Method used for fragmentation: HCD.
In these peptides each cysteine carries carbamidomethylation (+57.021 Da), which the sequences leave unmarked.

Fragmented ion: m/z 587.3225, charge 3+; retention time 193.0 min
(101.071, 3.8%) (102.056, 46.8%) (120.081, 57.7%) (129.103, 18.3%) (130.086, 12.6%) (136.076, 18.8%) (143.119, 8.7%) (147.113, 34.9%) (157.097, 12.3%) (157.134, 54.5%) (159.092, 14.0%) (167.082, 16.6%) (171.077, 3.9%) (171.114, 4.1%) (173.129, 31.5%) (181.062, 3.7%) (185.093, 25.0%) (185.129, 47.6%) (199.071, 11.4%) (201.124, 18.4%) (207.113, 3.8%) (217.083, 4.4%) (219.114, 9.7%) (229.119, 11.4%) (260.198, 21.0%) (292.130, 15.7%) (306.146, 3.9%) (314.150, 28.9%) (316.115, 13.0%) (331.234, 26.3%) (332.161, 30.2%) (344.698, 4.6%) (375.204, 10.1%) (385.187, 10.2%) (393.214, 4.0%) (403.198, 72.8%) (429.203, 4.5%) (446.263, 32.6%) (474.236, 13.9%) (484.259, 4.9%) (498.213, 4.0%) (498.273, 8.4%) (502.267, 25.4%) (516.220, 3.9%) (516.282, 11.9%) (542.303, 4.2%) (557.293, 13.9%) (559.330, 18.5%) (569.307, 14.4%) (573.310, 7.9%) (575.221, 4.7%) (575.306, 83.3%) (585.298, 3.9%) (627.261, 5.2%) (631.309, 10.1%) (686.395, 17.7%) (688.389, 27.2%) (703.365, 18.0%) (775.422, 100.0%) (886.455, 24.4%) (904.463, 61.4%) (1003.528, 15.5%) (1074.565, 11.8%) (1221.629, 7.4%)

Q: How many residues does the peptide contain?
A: A total of 16 residues.

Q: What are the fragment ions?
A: {"y1": 147.113, "y2": 260.198, "y3": 331.234, "y4": 446.263, "y5": 575.306, "y6": 688.389, "y6²⁺": 344.698, "y7": 775.422, "y8": 904.463, "y9": 1003.528, "y9²⁺": 502.267, "y10": 1074.565, "y11": 1221.629, "y13²⁺": 703.365, "b1": 171.114, "b6": 686.395, "y1-H2O": 129.103, "y1-NH3": 130.086, "y5-H2O": 557.293, "y8-H2O": 886.455, "a1": 143.119, "internal-PS-CO": 157.097, "internal-IA-CO": 157.134, "internal-PS-H2O": 167.082, "internal-SI-CO": 173.129, "internal-PS": 185.093, "internal-IA": 185.129, "internal-ES-H2O": 199.071, "internal-SI": 201.124, "internal-ES": 217.083, "internal-FA": 219.114, "internal-VE": 229.119, "internal-SFA": 306.146, "internal-PSF-H2O": 314.150, "internal-EDA": 316.115, "internal-PSF": 332.161, "internal-APSF": 403.198, "internal-PSFAVE": 631.309, "immonium E": 102.056, "immonium F": 120.081}

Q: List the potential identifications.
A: (+42.01)-KIAPSFAVESIEDALK
Certainty: 98%

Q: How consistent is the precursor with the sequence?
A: Error in ppm: +3.0 (calculated m/z 587.3207).

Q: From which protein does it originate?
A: Carbamoyl-phosphate synthase [ammonia], mitochondrial (CPS1, P31327), residues 560 to 575.